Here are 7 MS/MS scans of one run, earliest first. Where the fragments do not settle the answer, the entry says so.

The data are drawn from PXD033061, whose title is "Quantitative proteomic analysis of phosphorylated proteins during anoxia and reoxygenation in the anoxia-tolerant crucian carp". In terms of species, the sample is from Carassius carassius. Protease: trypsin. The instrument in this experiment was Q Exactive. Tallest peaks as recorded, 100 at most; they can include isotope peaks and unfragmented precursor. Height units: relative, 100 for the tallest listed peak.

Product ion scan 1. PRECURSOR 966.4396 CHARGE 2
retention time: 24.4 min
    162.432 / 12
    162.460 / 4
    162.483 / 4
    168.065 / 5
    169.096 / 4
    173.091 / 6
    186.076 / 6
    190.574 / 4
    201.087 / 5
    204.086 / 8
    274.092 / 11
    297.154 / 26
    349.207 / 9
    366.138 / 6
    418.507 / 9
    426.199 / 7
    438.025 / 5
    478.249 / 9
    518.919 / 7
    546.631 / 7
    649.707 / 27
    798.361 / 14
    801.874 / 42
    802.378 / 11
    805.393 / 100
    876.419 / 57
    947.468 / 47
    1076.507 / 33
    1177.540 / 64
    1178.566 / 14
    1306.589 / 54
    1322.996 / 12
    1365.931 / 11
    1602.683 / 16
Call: AEEPAQETEAAPTEETTK - confident
Modified residues: none | Intensity explained: 72% | Protein match: MARCKS-related protein-like (LOC113112380, A0A6P6QKM3)
What each peak is: int PA (169.096); a2 (173.091); b2 (201.087); int PAQ (297.154); y3 (349.207); int EPAQ (426.199); y4 (478.249); y15²⁺ (801.874); y15²⁺ isotope (802.378); y7 (805.393); y8 (876.419); y9 (947.468); y10 (1076.507); y11 (1177.540); y12 (1306.589)

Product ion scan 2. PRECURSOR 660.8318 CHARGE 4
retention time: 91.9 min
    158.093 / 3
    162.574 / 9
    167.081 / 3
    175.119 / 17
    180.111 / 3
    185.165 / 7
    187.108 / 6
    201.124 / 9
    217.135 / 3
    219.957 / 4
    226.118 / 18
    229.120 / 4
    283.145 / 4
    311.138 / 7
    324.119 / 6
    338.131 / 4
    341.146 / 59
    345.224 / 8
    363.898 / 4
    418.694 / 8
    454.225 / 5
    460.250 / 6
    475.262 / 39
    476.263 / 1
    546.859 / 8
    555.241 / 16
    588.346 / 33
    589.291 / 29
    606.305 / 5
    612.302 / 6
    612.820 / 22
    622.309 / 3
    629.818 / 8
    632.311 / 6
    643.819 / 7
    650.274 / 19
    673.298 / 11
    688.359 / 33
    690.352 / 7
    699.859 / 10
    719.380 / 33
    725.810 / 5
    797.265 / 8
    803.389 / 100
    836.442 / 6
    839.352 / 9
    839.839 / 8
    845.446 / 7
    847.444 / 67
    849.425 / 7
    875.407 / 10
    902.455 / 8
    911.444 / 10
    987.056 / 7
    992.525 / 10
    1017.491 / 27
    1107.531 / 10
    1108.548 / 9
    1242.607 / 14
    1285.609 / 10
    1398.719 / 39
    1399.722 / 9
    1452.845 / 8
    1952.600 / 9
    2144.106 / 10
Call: DLNKEEKDEALIPQDVDVEDGLR - confident
Modified residues: none | Intensity explained: 45% | Protein match: Integral membrane protein 2 (LOC113050859, A0A6P6KCS3)
What each peak is: y1-NH3 (158.093); y1 (175.119); a2 (201.124); b2 (229.120); int PQD (341.146); y3 (345.224); b4-NH3 (454.225); y4 (460.250); int PQDVD (555.241); y5 (589.291); y6 (688.359); b12²⁺ (699.859); y7 (803.389); y8 (902.455); y9 (1017.491); y11 (1242.607); b11 (1285.609); b12 (1398.719); b12 isotope (1399.722)

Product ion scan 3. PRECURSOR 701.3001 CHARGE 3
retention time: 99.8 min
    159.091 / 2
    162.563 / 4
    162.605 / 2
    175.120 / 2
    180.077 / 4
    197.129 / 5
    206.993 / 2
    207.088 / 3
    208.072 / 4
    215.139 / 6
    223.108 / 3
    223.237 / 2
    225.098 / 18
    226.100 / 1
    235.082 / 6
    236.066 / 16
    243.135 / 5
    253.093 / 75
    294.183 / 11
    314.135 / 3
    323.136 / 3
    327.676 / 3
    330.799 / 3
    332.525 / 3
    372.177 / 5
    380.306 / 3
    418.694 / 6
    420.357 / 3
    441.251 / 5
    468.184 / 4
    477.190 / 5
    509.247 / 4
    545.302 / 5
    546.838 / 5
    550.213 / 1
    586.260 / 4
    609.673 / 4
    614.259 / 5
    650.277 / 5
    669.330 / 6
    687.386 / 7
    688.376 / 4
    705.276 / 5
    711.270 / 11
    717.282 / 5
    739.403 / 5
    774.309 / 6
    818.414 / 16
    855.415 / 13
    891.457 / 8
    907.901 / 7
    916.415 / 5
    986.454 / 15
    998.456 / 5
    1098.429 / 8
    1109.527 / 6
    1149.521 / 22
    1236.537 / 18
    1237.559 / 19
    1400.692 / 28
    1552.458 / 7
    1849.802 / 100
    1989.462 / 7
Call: DHPESYHSYMWNNFFK - confident
Modified residues: none | Intensity explained: 59%
What each peak is: imm. W (159.091); a2 (225.098); a2 isotope (226.100); b2-H2O (235.082); b2 (253.093); y2 (294.183); int PES (314.135); y3 (441.251); b8-H2O²⁺ (468.184); b8²⁺ (477.190); int PESYH (614.259); y5 (669.330); b6-H2O (711.270); b11²⁺ (717.282); b12²⁺ (774.309); y6 (855.415); y7 (986.454); b9-H2O (1098.429); y8 (1149.521); y9 (1236.537); y14 (1849.802)

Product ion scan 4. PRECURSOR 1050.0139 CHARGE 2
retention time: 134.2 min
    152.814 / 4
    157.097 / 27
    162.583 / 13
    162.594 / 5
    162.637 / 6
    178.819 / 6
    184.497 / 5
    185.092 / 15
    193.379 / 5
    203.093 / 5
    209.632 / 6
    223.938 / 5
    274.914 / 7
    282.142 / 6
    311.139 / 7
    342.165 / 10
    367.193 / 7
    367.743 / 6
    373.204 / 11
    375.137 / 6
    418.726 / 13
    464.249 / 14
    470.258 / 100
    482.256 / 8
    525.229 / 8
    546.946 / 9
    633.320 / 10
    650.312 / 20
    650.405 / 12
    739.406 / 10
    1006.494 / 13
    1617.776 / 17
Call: SPPSLTDDLYTLYYPPEK - probable
Modified residues: none | Intensity explained: 56%
What each peak is: a2 (157.097); b2 (185.092); b3 (282.142); y3 (373.204); b5-H2O (464.249); y4 (470.258); b5 (482.256); y5 (633.320); y17²⁺ (1006.494); y13 (1617.776)

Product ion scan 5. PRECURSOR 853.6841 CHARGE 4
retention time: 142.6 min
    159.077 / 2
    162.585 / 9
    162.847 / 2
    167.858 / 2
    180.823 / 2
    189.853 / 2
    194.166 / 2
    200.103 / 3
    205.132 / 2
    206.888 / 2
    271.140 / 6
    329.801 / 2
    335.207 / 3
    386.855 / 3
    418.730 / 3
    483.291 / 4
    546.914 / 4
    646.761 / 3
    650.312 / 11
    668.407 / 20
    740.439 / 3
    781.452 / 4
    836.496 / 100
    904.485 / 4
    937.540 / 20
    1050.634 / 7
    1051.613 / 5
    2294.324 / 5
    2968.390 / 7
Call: AQAVLQAVSAVQEGGS(ph)PSSAAGESVLTPAPSPVLR - unlikely / AQAVLQAVS(ph)AVQEGGSPSSAAGESVLTPAPSPVLR - unlikely / AQAVLQAVSAVQEGGSPSSAAGES(ph)VLTPAPSPVLR - unlikely / AQAVLQAVSAVQEGGSPS(ph)SAAGESVLTPAPSPVLR - unlikely
Too few site-determining ions to place the modification firmly.
What each peak is, assuming the first: int SA (159.077); b2 (200.103); b3 (271.140); b5 (483.291); y6 (668.407); b8 (781.452); y8 (836.496); y9 (937.540); y10 (1050.634)

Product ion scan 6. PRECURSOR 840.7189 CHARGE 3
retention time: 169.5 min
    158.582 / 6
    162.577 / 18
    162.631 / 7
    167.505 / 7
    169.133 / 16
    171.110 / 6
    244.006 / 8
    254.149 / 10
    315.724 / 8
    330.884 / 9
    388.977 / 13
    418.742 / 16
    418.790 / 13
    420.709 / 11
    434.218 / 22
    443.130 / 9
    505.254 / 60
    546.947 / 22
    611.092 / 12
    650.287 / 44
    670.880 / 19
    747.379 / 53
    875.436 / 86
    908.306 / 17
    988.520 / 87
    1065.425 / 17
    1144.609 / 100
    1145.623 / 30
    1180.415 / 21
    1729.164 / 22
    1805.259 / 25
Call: DGVS(ph)PEAGDASNPVGVLQELAMQR - probable
Modified residues: phosphorylation on S4 | Intensity explained: 60% | Protein match: Interferon-inducible double-stranded RNA-dependent protein kinase activator A homolog (LOC113053493, A0A6P6KPY5)
What each peak is: int PVG (254.149); y3 (434.218); y4 (505.254); y12²⁺ (670.880); y6 (747.379); y7 (875.436); b9 (908.306); y8 (988.520); y10 (1144.609); b12 (1180.415)

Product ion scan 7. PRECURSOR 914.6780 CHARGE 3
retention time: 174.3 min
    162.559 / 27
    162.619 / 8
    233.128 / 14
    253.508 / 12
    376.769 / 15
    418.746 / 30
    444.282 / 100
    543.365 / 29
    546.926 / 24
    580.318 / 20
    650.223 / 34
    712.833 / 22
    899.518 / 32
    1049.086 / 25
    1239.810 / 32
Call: (pyro)-QGSIDS(ph)DMEDS(ph)DC(cam)PYIENVPSIK - unlikely / (pyro)-QGS(ph)IDSDMEDS(ph)DC(cam)PYIENVPSIK - unlikely / (pyro)-QGS(ph)IDS(ph)DMEDSDC(cam)PYIENVPSIK - unlikely
Too few site-determining ions to place the modification firmly.
What each peak is, assuming the first: y4 (444.282); y10²⁺ (580.318); y8 (899.518)